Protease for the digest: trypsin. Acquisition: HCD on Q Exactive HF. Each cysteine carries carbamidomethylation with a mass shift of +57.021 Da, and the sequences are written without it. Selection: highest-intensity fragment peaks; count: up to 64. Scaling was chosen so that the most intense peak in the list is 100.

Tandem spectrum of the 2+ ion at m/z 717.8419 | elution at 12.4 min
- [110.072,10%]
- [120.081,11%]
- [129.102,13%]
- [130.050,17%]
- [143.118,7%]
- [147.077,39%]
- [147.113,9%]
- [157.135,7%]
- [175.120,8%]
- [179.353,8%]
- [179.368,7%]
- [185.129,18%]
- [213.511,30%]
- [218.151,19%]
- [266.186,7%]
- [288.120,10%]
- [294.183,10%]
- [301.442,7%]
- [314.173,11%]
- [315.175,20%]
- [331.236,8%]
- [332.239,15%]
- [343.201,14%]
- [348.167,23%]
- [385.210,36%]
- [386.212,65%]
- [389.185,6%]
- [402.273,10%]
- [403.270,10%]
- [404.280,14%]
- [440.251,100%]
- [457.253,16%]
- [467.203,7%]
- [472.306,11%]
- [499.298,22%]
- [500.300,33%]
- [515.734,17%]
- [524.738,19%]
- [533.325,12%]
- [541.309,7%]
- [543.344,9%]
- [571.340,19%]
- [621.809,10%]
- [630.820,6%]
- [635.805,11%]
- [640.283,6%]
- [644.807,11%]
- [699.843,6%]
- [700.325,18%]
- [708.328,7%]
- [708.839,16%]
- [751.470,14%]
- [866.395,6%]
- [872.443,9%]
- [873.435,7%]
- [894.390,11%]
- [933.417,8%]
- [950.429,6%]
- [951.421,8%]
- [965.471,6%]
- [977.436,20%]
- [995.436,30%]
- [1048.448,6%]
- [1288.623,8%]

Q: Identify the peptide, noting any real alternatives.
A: {"EGTFQGHHTPPVQ": 0.99}

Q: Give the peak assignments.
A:
110.072: Imm-H
120.081: Imm-F
130.050: y1-NH3
147.077: y1
288.120: b3
294.183: internal PPV
343.201: y3
440.251: y4
635.805: b12-H2O^2+
644.807: b12^2+
708.839: precursor-H2O^2+
866.395: a8
872.443: y8
894.390: b8
977.436: b9-H2O
995.436: b9
1288.623: b12

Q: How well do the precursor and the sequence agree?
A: Error in ppm: +0.3 (calculated m/z 717.8417).